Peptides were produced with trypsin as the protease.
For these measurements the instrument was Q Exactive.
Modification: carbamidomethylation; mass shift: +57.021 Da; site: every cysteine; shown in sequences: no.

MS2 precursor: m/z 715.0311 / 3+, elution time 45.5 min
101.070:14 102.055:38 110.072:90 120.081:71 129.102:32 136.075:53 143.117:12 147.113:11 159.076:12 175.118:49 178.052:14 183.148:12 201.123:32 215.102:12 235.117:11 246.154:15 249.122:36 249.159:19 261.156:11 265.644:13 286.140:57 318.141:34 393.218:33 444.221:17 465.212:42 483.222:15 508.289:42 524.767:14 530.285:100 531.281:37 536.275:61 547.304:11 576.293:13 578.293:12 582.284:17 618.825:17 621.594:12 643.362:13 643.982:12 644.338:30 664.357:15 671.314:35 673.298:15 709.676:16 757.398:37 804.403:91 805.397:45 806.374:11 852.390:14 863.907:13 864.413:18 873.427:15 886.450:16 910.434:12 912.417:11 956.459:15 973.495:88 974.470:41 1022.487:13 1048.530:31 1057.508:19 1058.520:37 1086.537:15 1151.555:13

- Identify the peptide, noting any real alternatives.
  1. VDAIHPGYGFLSENIHFAR, probability 0.99

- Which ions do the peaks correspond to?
  y4 at 530.285 | y14²⁺ at 804.403 | imm. H at 110.072 | y8 at 973.495 | imm. F at 120.081 | b5 at 536.275 | b3 at 286.140 | imm. Y at 136.075 | y1 at 175.118 | a5 at 508.289 | imm. E at 102.055 | y6 at 757.398 | internal PGY at 318.141 | y3 at 393.218 | internal LS at 201.123 | b10 at 1057.508 | y15-NH3²⁺ at 864.413 | y7 at 886.450 | y8-NH3 at 956.459 | y2 at 246.154 | y4²⁺ at 265.644 | y18²⁺ at 1022.487 | y5 at 643.362 | b2 at 215.102 | b9 at 910.434 | internal HP at 235.117

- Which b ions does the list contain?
  b2, b3, b5, b9 and b10.